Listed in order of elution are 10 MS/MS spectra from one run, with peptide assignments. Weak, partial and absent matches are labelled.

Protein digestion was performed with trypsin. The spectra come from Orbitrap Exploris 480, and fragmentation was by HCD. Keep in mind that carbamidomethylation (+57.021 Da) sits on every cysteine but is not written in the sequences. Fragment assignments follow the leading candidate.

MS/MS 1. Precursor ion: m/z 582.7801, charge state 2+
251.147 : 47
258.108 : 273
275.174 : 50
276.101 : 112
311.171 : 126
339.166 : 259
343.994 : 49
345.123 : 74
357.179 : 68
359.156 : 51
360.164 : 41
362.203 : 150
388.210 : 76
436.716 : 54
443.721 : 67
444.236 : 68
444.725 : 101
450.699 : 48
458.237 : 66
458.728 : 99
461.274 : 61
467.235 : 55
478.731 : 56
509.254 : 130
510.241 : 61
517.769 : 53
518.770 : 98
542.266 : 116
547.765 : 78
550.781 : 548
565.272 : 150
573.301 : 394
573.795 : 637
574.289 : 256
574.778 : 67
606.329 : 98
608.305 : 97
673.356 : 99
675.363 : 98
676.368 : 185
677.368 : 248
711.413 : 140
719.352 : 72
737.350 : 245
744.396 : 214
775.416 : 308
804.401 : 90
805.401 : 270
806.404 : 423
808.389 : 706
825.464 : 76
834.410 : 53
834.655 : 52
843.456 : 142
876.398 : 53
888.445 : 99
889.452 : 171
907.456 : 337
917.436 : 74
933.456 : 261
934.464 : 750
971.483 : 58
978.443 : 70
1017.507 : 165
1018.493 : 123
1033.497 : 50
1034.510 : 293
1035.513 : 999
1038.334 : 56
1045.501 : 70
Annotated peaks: 275.174 y3 +GAK; 362.203 y4 +S; 461.274 y5 +V; 608.305 y6 +M[Oxidation]; 737.350 y7 +E; 808.389 y8 +A; 907.456 y9 +V; 1035.513 y10 +Q; 258.108 b2 +EQ; 357.179 b3 +V; 673.356 y7-CH4SO; 843.456 y9-CH4SO; 889.452 y9-H2O; 1017.507 y10-H2O; 1018.493 y10-NH3; 509.254 y10-H2O++; 339.166 b3-H2O; 550.781 precursor-CH4SO++
Assignment: EQVAEM[Oxidation]VSGAK (confidence 0.99)
Mods: oxidation on M6
Error: -3.1 ppm
Explained intensity: 39%
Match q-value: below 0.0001
Precursor neutral mass: 1163.546 Da
Order not shown by the fragments: G9-K11

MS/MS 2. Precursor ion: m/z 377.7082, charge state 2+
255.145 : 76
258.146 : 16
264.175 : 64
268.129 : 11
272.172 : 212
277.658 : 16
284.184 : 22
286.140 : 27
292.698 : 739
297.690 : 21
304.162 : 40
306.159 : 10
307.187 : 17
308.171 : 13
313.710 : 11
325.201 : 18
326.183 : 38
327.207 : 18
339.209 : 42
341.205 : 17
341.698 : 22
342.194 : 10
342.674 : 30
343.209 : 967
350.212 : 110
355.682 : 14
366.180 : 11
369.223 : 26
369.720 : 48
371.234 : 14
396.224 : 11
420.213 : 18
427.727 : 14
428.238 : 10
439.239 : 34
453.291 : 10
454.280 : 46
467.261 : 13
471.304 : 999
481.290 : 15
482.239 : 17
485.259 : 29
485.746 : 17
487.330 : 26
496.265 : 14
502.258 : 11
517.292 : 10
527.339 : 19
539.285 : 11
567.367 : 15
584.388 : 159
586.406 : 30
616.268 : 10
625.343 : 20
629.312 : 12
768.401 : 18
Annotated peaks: none made
Assignment: no peptide assigned
Precursor neutral mass: 753.402 Da

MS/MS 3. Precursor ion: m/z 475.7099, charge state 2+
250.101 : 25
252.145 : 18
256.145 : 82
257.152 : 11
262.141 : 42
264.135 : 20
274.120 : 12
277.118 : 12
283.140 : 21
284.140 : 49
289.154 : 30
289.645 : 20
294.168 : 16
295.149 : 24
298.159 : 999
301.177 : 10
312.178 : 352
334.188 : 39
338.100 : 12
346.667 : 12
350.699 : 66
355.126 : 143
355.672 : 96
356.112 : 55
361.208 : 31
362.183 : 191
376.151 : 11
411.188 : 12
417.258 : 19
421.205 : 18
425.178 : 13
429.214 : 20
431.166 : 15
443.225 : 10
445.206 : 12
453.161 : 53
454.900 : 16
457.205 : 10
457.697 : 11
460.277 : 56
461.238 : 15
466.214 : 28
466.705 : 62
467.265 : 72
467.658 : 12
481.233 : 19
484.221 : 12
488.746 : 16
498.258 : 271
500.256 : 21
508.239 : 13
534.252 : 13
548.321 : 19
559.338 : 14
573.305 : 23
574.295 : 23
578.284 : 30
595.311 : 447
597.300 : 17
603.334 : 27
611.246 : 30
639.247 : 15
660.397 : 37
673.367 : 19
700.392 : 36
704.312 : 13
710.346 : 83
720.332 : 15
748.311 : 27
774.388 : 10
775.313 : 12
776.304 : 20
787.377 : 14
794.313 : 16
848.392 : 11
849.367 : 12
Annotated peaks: none made
Assignment: none found
Precursor neutral mass: 949.405 Da

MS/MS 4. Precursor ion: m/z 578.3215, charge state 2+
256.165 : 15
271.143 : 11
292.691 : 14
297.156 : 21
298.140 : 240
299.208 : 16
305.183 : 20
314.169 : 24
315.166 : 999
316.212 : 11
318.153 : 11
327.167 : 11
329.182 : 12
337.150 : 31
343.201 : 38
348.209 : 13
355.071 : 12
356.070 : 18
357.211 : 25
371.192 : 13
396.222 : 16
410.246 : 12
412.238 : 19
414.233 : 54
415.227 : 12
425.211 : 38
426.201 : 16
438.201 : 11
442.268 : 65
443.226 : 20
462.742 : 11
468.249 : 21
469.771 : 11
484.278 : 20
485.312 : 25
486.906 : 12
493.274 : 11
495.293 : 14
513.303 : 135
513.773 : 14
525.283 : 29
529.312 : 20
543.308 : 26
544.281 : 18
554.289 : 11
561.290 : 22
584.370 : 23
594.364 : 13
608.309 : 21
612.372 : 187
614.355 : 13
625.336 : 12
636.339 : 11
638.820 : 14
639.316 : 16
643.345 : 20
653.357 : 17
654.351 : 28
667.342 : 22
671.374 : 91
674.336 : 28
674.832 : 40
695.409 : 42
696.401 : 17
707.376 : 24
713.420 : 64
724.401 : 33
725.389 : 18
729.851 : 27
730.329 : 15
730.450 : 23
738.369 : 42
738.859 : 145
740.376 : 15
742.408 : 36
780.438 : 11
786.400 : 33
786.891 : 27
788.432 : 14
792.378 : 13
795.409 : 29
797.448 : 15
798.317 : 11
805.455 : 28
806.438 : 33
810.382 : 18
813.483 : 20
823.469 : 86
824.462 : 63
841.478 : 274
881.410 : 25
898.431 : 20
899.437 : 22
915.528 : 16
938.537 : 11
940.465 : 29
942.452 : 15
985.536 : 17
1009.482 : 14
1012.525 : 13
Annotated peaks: none made
Assignment: not identified
Precursor neutral mass: 1154.628 Da

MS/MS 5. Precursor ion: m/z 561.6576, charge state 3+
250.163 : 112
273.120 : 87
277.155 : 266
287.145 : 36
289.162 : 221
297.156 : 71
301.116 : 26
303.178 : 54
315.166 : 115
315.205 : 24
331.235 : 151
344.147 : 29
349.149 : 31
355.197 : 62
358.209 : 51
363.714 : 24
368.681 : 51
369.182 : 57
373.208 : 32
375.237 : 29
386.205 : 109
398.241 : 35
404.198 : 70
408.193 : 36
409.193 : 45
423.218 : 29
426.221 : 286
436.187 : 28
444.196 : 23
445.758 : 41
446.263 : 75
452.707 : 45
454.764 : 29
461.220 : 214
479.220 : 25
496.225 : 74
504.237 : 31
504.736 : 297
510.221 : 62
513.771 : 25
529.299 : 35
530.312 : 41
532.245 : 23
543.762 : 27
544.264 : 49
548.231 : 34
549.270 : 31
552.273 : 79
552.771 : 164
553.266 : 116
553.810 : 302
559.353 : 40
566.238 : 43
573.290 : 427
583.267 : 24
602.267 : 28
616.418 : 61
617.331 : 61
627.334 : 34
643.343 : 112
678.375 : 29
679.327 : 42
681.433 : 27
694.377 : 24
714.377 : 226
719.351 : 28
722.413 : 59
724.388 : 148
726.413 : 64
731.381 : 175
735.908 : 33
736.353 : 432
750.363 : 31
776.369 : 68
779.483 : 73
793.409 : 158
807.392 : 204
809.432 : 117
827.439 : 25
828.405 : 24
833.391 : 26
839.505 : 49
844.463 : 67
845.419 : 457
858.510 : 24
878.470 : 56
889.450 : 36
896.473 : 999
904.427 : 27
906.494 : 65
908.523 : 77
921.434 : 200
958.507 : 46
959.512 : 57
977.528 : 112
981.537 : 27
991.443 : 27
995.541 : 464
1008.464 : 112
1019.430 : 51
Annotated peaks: 303.178 y3 +AGR; 530.312 y5 +NI; 617.331 y6 +S; 731.381 y7 +N; 844.463 y8 +L; 735.908 y13++; 726.413 b6; 363.714 b6++; 839.505 b7 +I; 827.439 y8-NH3; 355.197 b6-NH3++
Assignment: IVKQEQILNSNIAGR (confidence 0.90)
Mods: none
Error: +2.0 ppm
Explained intensity: 7%
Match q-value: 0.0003
Precursor neutral mass: 1681.951 Da
Order not shown by the fragments: I1-V2, K3-Q6, N11-I12, A13-R15
Likely also present: KVSSYIDLAK (2+), giving 315.205 b3; 331.235 y3; 446.263 y4; 722.413 y6; 793.409 b7; 896.473 y8; 906.494 b8; 977.528 b9; 995.541 y9

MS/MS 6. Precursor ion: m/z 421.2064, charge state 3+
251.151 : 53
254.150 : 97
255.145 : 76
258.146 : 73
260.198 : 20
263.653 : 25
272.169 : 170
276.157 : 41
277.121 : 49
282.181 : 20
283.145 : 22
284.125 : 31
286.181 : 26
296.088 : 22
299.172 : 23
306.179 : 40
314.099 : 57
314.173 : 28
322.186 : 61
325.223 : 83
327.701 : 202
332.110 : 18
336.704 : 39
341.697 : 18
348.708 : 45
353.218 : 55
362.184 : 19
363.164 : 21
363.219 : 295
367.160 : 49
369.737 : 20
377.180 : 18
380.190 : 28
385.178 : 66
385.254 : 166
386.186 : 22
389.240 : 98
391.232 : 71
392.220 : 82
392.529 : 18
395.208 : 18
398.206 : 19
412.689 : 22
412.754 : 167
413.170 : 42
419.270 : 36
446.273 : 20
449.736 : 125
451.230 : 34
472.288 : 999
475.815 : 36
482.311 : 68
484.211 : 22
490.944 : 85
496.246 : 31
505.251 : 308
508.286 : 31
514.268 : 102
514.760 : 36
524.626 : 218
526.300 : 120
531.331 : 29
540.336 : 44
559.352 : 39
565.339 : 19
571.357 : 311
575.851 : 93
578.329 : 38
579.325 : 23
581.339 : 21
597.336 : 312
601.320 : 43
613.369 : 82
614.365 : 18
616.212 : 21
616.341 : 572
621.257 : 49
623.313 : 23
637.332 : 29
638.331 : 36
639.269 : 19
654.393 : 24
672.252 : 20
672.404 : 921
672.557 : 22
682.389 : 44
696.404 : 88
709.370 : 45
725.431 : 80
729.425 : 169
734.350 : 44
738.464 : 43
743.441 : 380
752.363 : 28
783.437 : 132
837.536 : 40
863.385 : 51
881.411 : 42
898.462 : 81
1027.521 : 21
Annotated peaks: none made
Assignment: none found
Precursor neutral mass: 1260.597 Da

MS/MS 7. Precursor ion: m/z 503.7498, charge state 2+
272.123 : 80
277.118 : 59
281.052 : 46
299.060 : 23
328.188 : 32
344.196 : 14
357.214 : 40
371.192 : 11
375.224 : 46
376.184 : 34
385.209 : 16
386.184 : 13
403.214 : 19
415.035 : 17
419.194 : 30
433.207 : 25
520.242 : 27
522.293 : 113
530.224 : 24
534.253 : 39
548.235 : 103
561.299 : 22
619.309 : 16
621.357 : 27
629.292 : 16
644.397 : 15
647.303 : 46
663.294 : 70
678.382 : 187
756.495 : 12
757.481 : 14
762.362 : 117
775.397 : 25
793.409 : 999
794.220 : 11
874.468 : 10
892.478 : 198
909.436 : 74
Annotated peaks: 403.214 y3 +PMR; 534.253 y4 +M; 663.294 y5 +E; 762.362 y6 +V; 909.436 y7 +F; 344.196 b3 +PFV; 386.184 y3-NH3
Assignment: PFVEMPMR (confidence 0.85)
Mods: none
Error: +7.4 ppm
Explained intensity: 13%
Precursor neutral mass: 1005.485 Da
Order not shown by the fragments: P6-R8
Likely also present: LVDGVFEVK (2+), giving 328.188 b3; 375.224 y3; 385.209 b4; 522.293 y4; 621.357 y5; 678.382 y6; 793.409 y7; 892.478 y8

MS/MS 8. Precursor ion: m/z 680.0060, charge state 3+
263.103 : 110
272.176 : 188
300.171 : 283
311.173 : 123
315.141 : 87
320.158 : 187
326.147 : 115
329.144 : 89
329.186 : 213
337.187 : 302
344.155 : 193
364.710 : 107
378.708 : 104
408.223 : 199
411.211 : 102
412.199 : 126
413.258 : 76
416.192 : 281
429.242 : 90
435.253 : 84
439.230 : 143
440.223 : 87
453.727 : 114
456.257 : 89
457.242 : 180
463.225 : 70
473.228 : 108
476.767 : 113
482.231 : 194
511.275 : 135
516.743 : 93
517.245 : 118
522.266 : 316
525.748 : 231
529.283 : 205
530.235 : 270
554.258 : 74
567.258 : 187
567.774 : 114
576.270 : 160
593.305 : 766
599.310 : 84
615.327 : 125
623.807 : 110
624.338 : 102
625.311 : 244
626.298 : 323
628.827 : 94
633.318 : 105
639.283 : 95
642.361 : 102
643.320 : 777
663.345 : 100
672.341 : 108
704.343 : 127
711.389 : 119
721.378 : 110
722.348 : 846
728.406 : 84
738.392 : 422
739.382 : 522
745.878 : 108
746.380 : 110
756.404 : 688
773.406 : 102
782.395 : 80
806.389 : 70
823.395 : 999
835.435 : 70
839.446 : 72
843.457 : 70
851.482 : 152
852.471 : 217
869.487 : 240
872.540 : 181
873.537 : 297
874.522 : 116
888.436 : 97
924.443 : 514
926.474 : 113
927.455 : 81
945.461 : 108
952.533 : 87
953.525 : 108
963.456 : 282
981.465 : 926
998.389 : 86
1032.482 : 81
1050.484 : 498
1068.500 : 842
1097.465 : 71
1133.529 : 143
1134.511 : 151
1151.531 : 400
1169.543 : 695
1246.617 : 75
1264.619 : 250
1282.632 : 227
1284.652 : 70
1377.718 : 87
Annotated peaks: 773.406 y6; 628.827 y11++; 672.341 y12++ +S; 745.878 y13++ +F; 926.474 y16++ +M[Oxidation]TL; 782.395 b7; 663.345 y12-H2O++; 1134.511 b11-H2O; 746.380 y13++ isotope
Assignment: SVM[Oxidation]TLFSGPTDIFSHQVR (confidence 0.40)
Precursor neutral mass: 2036.996 Da
Likely also present: INTQWLLTSGTTEANAWK (3+), giving 329.186 b3; 457.242 b4; 643.320 b5; 756.404 b6

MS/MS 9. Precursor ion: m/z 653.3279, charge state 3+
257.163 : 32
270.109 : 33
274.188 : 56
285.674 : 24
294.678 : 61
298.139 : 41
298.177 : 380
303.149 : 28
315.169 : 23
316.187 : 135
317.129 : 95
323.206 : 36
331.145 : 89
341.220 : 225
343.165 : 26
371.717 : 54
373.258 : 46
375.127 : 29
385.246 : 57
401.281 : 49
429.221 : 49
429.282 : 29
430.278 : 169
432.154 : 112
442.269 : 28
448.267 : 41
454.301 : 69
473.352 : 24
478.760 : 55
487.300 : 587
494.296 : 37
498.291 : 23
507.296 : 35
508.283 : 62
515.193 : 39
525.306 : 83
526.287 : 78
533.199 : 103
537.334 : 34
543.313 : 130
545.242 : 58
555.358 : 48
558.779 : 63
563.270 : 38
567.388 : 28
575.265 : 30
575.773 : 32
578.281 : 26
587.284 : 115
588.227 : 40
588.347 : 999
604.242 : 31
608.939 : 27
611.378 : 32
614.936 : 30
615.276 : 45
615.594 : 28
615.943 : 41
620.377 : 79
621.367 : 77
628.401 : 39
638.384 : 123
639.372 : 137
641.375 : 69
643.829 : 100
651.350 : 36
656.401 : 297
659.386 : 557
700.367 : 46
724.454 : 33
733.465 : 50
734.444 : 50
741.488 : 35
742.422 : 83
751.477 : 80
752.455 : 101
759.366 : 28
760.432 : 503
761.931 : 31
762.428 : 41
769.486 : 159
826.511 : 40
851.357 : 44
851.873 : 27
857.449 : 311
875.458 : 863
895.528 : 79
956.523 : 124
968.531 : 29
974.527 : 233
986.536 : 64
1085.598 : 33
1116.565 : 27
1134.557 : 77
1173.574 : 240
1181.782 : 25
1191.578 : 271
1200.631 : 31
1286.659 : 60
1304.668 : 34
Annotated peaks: none made
Assignment: unassigned
Precursor neutral mass: 1956.962 Da
A peptide near this m/z would explain some peaks: TTLLNLIGCVDTATGGVVR (3+), giving 274.188 y2; 316.187 b3; 373.258 y3; 430.278 y4; 487.300 y5; 543.313 b5; 588.347 y6; 656.401 b6; 659.386 y7; 760.432 y8; 769.486 b7; 875.458 y9; 974.527 y10; 986.536 b9; 1085.598 b10; 1134.557 y11; 1191.578 y12; 1200.631 b11; 1304.668 y13

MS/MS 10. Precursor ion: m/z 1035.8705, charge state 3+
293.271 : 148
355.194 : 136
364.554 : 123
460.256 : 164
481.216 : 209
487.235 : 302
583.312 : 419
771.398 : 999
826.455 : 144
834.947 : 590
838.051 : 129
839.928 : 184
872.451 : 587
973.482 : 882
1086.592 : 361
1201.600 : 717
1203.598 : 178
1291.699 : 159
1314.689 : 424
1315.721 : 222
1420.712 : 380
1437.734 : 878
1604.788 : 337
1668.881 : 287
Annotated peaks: 460.256 y4; 771.398 y7 +PVD; 872.451 y8 +T; 973.482 y9 +T; 1086.592 y10 +L; 1201.600 y11 +D; 1314.689 y12 +I; 1668.881 y16; 834.947 y16++; 1437.734 b12; 839.928 b15++ +PGS; 1420.712 b12-NH3; 583.312 int(PGSLID)
Assignment: QILDWHTLTSLEPGSLIDLTTPVDGEVR (confidence 0.90)
Mods: none
Error: -4.3 ppm
Explained intensity: 77%
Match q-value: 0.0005
Precursor neutral mass: 3104.590 Da
Order not shown by the fragments: Q1-E12, P13-S15, P22-D24, G25-R28